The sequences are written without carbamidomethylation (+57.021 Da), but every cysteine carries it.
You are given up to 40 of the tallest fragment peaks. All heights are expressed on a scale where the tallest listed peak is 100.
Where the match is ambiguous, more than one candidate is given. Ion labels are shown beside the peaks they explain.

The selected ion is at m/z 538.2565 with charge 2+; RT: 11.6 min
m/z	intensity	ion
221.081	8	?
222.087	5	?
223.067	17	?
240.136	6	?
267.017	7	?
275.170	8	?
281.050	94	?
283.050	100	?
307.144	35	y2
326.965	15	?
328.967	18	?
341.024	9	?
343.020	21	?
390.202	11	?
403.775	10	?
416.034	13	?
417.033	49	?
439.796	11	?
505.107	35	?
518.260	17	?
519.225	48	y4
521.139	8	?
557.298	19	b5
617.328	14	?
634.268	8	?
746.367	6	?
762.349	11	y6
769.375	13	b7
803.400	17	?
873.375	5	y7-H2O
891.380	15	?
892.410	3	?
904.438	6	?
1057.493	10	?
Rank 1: ALEKDPDCK
Probability correct: 0.99
Modified residues: only the fixed ones
Monoisotopic mass: 1074.5016 Da
Intensity explained: 20%
Order taken from the database: A1-E3, K4-D5, P6-D7, C8-K9

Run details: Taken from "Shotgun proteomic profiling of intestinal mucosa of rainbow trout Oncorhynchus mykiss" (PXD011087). Taxonomy: Oncorhynchus mykiss. Recorded for this sample: material: posterior intestinal mucosa; treatment: mock exposure (sterile tryptic soya broth); time: 3 days post exposure; extract: FASP tryptic digest. The enzyme used for digestion was trypsin. Instrument = TripleTOF 5600.